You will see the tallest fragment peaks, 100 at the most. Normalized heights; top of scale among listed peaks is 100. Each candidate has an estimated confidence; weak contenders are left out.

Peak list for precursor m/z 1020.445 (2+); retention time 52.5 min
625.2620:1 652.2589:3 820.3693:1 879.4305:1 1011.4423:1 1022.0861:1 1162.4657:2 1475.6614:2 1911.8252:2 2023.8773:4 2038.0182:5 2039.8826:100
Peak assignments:
ion	m/z
y10	1162.4657
y13	1475.6614
y17	1911.8252
b7	652.2589
prec-18^2+	1011.4423
prec	2039.8826
Proposed sequence: AGGTDYSLIFDNC[+57.0215]HDAAGR
Certainty: toss-up, 60%
Measured neutral mass: 2038.875 Da

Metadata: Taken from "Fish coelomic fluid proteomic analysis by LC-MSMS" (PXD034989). Protein cleavage by trypsin. Spectrometer: timsTOF Pro.